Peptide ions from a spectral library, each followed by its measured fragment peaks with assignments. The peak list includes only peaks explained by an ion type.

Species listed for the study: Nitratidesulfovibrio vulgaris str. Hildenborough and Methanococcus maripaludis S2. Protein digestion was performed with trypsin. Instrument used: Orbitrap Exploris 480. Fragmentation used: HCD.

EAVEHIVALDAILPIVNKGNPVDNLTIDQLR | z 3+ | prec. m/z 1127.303
110.0718 235 Imm-H
175.1202 202 y1
300.1604 195 b3
416.2633 315 y3
566.2596 657 b5
679.3437 999 b6
745.4248 199 y6
778.4125 497 b7
849.4508 548 b8
962.5427 308 b9
972.5554 426 y8
1003.5626 633 y18 2+
1049.0861 179 b20 2+
1060.1093 257 y19 2+
1060.5979 309 y29 3+
1077.5670 254 b10
1087.5771 202 y9
1121.2869 334 prec-H2O 3+
1148.5905 382 b11
1152.1766 259 y21 2+
1209.6860 252 y22 2+
1261.6757 458 b12
1266.2031 198 y23 2+
1283.6935 588 y11
1301.7462 467 y24 2+
1351.2794 723 y25 2+
1374.7826 387 b13
1407.8156 295 y26 2+
1454.7679 352 y13
ID confidence: 98%

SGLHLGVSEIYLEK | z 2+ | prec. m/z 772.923
110.0716 419 Imm-H
129.1026 175 y1-H2O
130.0864 77 y1-NH3
136.0759 236 Imm-Y
147.1131 223 y1
223.1560 68 LH-CO internal
240.1347 70 b3-H2O
251.1505 138 LH internal
258.1448 198 b3
276.1561 170 y2
367.2096 326 a4
389.2398 206 y3
395.2047 700 b4
480.2941 264 a5
508.2887 464 b5
552.3042 251 y4
565.3126 135 b6
636.3822 60 a7
644.3522 610 y11 2+
664.3798 195 b7
700.8920 55 y12 2+
763.9158 106 prec-H2O 2+
862.4442 96 b9-H2O
880.4538 278 b9
881.4598 286 y7
980.5316 99 y8
993.5398 405 b10
1037.5538 999 y9
1150.6393 566 y10
1156.6030 321 b11
1269.6840 141 b12
1287.6991 86 y11
1398.7321 119 b13
ID confidence: 99%

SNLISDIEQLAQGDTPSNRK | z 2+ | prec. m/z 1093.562
202.0826 530 b2
315.1669 999 b3
400.2549 93 a4
428.2522 277 b4
601.3435 628 y5
612.3029 109 b6-H2O
613.2869 90 b6-NH3
630.3097 263 b6
702.3922 782 y6
726.3710 99 b7-NH3
743.4031 151 b7
778.9053 236 y14 2+
836.4241 106 y15 2+
872.4376 130 b8
874.4387 551 y8
879.9373 309 y16 2+
936.4791 233 y17 2+
993.0240 182 y18 2+
1000.4994 177 b9
1002.4968 479 y9
1073.5375 753 y10
1084.5620 350 prec-H2O 2+
1085.0492 486 prec-NH3 2+
1113.5781 220 b10
1184.6106 138 b11
1186.6215 383 y11
1314.6862 358 y12
1443.7214 475 y13
1556.8175 128 y14
1671.8463 109 y15
1758.8741 453 y16
ID confidence: 99%